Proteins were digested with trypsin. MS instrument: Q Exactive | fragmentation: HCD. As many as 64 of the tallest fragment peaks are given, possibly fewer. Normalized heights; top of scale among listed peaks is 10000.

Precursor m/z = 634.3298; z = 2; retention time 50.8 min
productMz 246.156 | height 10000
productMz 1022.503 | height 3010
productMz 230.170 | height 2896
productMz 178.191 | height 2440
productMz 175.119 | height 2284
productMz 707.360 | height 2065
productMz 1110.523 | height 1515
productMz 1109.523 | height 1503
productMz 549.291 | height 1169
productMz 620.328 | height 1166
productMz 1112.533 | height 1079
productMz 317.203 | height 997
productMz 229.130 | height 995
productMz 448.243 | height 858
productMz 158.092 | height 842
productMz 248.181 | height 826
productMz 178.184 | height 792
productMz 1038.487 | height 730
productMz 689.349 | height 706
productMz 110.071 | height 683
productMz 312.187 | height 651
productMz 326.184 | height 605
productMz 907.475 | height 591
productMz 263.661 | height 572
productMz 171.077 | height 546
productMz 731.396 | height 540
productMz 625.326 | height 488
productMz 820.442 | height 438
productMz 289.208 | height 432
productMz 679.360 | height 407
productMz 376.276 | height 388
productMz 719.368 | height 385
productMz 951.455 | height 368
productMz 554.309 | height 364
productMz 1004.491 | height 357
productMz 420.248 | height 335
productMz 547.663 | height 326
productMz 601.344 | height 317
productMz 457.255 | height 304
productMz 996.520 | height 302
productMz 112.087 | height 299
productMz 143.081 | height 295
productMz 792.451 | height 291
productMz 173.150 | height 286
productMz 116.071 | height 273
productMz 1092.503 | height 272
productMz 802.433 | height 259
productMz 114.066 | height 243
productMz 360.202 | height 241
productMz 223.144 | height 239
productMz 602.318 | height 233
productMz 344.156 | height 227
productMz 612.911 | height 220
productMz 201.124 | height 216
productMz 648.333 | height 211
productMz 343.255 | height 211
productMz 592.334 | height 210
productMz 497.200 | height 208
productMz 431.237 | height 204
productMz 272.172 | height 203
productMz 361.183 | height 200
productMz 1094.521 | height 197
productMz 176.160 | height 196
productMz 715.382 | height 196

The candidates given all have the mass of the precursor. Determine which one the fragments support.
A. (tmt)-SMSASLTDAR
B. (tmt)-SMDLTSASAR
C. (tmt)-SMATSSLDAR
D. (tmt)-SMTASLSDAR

Option D.

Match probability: 0.99
Annotated peaks:
* 246.156 = y2
* 1022.503 = b8
* 230.170 = intact tag
* 175.119 = y1
* 707.360 = b5
* 549.291 = b3
* 620.328 = b4
* 317.203 = b1
* 229.130 = y2-NH3
* 448.243 = b2
* 158.092 = y1-NH3
* 689.349 = b5-H2O
* 907.475 = b7
* 625.326 = precursor-H2O(2+)
* 820.442 = b6
* 289.208 = a1
* 679.360 = a5
* 719.368 = y7
* 951.455 = y9
* 1004.491 = b8-H2O
* 420.248 = a2
* 112.087 = immonium R-NH3
* 792.451 = a6
* 802.433 = b6-H2O
* 602.318 = b4-H2O
* 344.156 = y3-NH3
* 201.124 = internal SL
* 648.333 = y6
* 592.334 = a4
* 361.183 = y3